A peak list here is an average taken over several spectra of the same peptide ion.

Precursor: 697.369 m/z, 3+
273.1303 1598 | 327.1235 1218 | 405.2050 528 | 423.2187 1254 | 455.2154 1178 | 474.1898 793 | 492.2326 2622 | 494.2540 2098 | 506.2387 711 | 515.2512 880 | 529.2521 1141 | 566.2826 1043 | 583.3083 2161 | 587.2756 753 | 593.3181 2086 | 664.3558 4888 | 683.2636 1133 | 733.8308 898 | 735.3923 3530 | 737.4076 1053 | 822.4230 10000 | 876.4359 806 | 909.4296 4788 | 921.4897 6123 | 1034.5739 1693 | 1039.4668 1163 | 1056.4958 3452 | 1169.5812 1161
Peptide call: LIGQGNPNDFLVSAAVAEFK
Posterior probability: 99%
Other contenders: none in contention
Mods: none
Molecular formula: C95H148N24O29
Bond coverage: 10 of 19
Residues whose order the peaks leave open: L1-N6, P7-D9, E18-K20
Marked peaks: 327.1235 (internal-PND); 405.2050 (y3-H2O); 423.2187 (y3); 474.1898 (internal-PNDF); 494.2540 (y4); 566.2826 (b6-NH3); 583.3083 (b6); 587.2756 (internal-PNDFL); 593.3181 (y5); 664.3558 (y6); 735.3923 (y7); 822.4230 (y8); 909.4296 (b9); 921.4897 (y9); 1034.5739 (y10); 1039.4668 (b10-NH3); 1056.4958 (b10); 1169.5812 (b11)

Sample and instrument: The sample was sourced from Zea mays. Fragmentation method: CID.